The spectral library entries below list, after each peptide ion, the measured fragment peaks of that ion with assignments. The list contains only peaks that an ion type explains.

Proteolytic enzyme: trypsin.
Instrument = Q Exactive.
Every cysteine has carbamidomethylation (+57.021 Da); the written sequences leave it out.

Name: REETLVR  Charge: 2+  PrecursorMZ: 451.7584
102.055(4) (imm E)
112.087(10) (imm R-NH3)
157.109(4) (y(1)-H2O)
158.093(12) (y(1)-NH3)
175.120(52) (y(1))
257.162(5) (y(2)-NH3)
269.126(3) (b(2)-NH3)
415.196(4) (b(3))
488.318(6) (y(4))
516.243(14) (b(4))
601.330(12) (a(5))
612.306(5) (b(5)-NH3)
617.359(7) (y(5))
629.330(23) (b(5))
700.404(15) (a(6))
728.398(7) (b(6))
746.409(15) (y(6))
902.512(100) (parent)
Chance of being right: 99%

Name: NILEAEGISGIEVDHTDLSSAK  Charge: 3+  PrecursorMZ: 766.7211
102.055(5) (imm E)
110.072(4) (imm H)
129.103(8) (y(1)-H2O)
130.086(4) (y(1)-NH3)
147.113(8) (y(1))
173.092(4) (EA-CO internal)
187.071(10) (EG internal)
200.140(100) (a(2))
201.087(9) (EA internal)
215.139(9) (LE-CO internal)
228.134(39) (b(2))
243.134(17) (LE internal)
258.109(10) (AEG internal)
258.145(4) (GIS internal)
305.182(5) (y(3))
314.171(6) (LEA internal)
341.218(10) (b(3))
392.212(5) (y(4))
505.298(5) (y(5))
721.368(6) (y(7))
858.429(13) (y(8))
973.463(8) (y(9))
1072.523(10) (y(10))
1183.558(4) (y(11)-H2O)
1201.568(18) (y(11))
1371.661(12) (y(13))
1458.704(22) (y(14))
1628.805(4) (y(16))
Chance of being right: 99%

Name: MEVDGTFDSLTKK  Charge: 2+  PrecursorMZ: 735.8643
102.056(6) (imm E)
104.054(48) (imm M)
120.082(11) (imm F)
129.103(35) (y(1)-H2O)
130.087(7) (y(1)-NH3)
147.113(10) (y(1))
183.113(8) (SL-H2O internal)
187.145(14) (LT-CO internal)
201.124(14) (SL internal)
212.139(5) (TK-H2O internal)
215.103(6) (VD internal)
215.139(7) (LT internal)
230.151(16) (TK internal)
233.096(88) (a(2))
256.092(5) (DGT-H2O internal)
261.091(100) (b(2))
274.104(6) (DGT internal)
275.209(12) (y(2))
350.135(6) (FDS internal)
360.159(5) (b(3))
376.257(16) (y(3))
489.339(5) (y(4))
576.372(23) (y(5))
691.402(11) (y(6))
838.471(12) (y(7))
996.539(33) (y(9))
1093.548(7) (y(10)-H2O)
1111.569(39) (y(10))
1210.631(22) (y(11))
Chance of being right: 99%